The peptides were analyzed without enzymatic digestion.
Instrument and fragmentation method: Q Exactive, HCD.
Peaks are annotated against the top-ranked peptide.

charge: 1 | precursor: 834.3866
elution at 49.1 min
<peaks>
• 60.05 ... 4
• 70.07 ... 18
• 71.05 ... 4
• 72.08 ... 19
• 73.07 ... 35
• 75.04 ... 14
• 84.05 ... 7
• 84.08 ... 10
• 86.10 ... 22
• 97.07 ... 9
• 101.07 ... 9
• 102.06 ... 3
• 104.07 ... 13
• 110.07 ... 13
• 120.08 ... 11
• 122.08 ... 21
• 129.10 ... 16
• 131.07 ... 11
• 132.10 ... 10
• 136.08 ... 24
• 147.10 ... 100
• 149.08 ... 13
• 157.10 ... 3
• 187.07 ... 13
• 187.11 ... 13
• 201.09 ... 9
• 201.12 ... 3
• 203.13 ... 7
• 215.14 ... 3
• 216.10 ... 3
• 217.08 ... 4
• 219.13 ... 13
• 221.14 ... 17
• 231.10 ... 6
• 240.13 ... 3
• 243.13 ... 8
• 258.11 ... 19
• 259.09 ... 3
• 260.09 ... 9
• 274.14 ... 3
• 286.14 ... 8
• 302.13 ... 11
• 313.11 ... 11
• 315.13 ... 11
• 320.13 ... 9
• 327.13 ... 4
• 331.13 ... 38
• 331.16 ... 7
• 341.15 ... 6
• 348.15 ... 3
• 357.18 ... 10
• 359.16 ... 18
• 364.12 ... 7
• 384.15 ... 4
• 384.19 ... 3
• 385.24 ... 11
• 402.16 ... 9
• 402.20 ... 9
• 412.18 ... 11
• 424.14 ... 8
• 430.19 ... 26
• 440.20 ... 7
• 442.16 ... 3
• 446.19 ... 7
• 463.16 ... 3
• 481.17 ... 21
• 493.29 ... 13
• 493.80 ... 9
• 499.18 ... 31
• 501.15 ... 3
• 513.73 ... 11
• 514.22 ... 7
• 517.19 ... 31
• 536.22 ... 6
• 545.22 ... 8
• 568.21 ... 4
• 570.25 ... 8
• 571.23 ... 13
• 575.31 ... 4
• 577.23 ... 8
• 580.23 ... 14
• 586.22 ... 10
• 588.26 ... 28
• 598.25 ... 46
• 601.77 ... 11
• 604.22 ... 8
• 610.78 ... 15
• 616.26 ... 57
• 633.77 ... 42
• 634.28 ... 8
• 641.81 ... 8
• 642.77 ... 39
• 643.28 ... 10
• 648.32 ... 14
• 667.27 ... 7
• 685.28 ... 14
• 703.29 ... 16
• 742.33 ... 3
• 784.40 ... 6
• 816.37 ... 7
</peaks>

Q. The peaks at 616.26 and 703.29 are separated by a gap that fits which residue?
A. Subtraction gives 87.03, which matches the residue mass of serine (S) (87.03).

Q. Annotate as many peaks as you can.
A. {"imm S": 60.05, "imm V": 72.08, "imm E-18": 84.05, "imm L/I": 86.10, "imm E": 102.06, "y1": 132.10, "b2": 187.07, "y2-18": 201.12, "AGS internal": 216.10, "y2": 219.13, "b3": 258.11, "GSD internal": 260.09, "SDV internal": 302.13, "b4": 315.13, "AGSD internal": 331.13, "GSDV internal": 359.16, "b5-18": 384.15, "b5": 402.16, "b6-18": 499.18, "b6": 517.19, "a7": 588.26, "b7-18": 598.25, "b7": 616.26, "y7": 648.32, "b8-18": 685.28, "b8": 703.29, "prec-18": 816.37}

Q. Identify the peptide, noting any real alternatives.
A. GEAGSDVSL, 0.99

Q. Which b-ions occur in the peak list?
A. b2, b3, b4, b5, b6, b7 and b8.

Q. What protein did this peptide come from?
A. Choline transporter-like protein 2 (SLC44A2, Q8IWA5), residues 288 to 296.